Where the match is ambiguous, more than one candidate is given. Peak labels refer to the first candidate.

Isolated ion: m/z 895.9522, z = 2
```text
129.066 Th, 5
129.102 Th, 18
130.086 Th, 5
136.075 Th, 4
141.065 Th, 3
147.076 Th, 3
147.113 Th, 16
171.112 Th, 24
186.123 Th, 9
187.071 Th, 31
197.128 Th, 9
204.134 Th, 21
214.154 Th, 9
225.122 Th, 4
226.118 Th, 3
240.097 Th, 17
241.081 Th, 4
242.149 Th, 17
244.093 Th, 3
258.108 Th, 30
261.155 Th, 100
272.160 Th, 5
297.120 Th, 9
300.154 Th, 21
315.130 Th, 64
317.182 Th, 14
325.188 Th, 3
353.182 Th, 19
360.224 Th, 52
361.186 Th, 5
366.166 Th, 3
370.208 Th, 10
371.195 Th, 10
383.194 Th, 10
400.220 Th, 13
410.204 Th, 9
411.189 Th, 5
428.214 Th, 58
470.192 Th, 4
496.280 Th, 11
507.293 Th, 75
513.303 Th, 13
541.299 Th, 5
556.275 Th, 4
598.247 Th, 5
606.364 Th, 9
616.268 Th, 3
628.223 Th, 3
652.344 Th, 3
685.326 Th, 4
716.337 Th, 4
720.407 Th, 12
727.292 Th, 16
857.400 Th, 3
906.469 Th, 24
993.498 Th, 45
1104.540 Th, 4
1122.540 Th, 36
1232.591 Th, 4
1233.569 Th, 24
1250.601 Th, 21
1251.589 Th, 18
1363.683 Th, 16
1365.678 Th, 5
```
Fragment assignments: 147.113 -> y1 +K, 204.134 -> y2 +G, 261.155 -> y3 +G, 360.224 -> y4 +V, 507.293 -> y5 +F, 606.364 -> y6 +V, 720.407 -> y7 +N, 906.469 -> y9 +GE, 993.498 -> y10 +S, 1122.540 -> y11 +E, 1250.601 -> y12 +Q, 1363.683 -> y13 +L, 171.112 -> b2 +IG, 300.154 -> b3 +E, 428.214 -> b4 +Q, 541.299 -> b5 +L, 129.102 -> y1-H2O, 130.086 -> y1-NH3, 186.123 -> y2-H2O, 1104.540 -> y11-H2O, 1232.591 -> y12-H2O, 1233.569 -> y12-NH3, 410.204 -> b4-H2O, 411.189 -> b4-NH3, 272.160 -> a3, 400.220 -> a4, 513.303 -> a5, 187.071 -> internal-GE, 214.154 -> internal-QL-CO, 240.097 -> internal-EQ-H2O, 242.149 -> internal-QL, 244.093 -> internal-EN, 258.108 -> internal-EQ, 297.120 -> internal-GEQ-H2O, 315.130 -> internal-GEQ, 353.182 -> internal-EQL-H2O, 361.186 -> internal-NVF, 370.208 -> internal-QLQ, 371.195 -> internal-EQL
Sequence: IGEQLQESGENVFVGGK (prob. 99%)
Elemental formula: C77H123N21O28
Calculated mass: 1789.8846 Da
Matched intensity: 85%
Cleavages seen: 14 of 16
Neutral mass: 1789.890 Da
Order not shown by the fragments: I1-G2, G9-E10

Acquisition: The sample derives from Glycine max. Leaf protein extracted with a plant total protein kit after methanol/acetone washes, tryptic digestion, shotgun LC-MS/MS on Orbitrap, Mascot search against soybean RefSeq. Conditions of this sample: material: leaf; setting: growth chamber, vermiculite; time: 28 days after planting. The protease here was trypsin. The experiment used Q Exactive HF as its mass spectrometer.